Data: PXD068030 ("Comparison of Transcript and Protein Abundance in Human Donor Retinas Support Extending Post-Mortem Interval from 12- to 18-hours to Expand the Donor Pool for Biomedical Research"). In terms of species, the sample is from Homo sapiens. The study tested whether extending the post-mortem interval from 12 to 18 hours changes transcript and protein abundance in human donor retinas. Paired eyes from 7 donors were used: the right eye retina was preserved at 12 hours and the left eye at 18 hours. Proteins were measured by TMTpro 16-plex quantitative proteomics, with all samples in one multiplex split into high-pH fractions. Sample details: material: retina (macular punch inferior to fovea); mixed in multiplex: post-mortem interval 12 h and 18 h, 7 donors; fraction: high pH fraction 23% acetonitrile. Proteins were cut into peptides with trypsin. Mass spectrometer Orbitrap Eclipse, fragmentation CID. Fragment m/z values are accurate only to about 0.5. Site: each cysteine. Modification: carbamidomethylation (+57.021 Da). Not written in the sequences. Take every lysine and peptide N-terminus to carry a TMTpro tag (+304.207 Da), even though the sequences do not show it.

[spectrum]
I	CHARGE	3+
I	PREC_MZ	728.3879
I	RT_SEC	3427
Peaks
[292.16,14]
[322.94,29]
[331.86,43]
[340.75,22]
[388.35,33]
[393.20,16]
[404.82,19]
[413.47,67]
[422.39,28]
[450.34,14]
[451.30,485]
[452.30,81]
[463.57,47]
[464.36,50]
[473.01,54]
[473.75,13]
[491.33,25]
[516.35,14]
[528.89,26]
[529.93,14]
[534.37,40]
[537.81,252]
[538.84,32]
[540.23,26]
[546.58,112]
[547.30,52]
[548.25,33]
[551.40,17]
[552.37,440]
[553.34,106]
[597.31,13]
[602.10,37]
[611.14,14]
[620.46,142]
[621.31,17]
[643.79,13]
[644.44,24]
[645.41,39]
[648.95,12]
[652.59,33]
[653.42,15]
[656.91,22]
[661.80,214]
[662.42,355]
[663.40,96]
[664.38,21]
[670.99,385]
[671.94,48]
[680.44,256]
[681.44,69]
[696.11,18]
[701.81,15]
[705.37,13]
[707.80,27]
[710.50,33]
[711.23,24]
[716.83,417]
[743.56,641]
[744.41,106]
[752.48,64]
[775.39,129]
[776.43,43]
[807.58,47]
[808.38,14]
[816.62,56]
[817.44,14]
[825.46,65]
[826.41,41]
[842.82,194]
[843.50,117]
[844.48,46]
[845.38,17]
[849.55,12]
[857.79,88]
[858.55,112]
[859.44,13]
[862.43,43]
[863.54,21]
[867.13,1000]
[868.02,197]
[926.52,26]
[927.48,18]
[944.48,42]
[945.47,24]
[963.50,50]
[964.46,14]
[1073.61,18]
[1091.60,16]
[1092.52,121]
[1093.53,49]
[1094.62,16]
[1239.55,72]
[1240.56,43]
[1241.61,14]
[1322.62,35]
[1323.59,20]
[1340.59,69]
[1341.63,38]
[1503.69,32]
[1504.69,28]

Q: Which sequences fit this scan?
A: QNDISTEFTYQTK
Confidence: high, 99%

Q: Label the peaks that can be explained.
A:
| m/z | ion |
|---|---|
| 451.30 | y(1) +K |
| 552.37 | y(2) +T |
| 680.44 | y(3) +Q |
| 340.75 | y(3)++ |
| 843.50 | y(4) +Y |
| 422.39 | y(4)++ |
| 944.48 | y(5) +T |
| 1091.60 | y(6) +F |
| 547.30 | b(2) +QN |
| 775.39 | b(4) +DI |
| 862.43 | b(5) +S |
| 963.50 | b(6) +T |
| 1092.52 | b(7) +E |
| 1239.55 | b(8) +F |
| 620.46 | b(8)++ |
| 1340.59 | b(9) +T |
| 670.99 | b(9)++ |
| 1503.69 | b(10) +Y |
| 867.13 | b(12)++ +QT |
| 534.37 | y(2)-H2O |
| 825.46 | y(4)-H2O |
| 926.52 | y(5)-H2O |
| 1322.62 | b(9)-H2O |
| 743.56 | b(10)-H2O++ |
| 857.79 | b(12)-H2O++ |
| 546.58 | y(6)++ or b(7)++ |
| 661.80 | y(8)++ or b(9)-H2O++ |
| 452.30 | y(1) iso1 |
| 553.34 | y(2) iso1 |
| 681.44 | y(3) iso1 |
| 776.43 | b(4) iso1 |
| 863.54 | b(5) iso1 |
| 927.48 | y(5)-H2O iso1 |
| 964.46 | b(6) iso1 |
| 1093.53 | b(7) iso1 |
| 1240.56 | b(8) iso1 |
| 1341.63 | b(9) iso1 |
| 1504.69 | b(10) iso1 |

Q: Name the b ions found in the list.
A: b2, b4, b5, b6, b7, b8, b9, b10 and b12.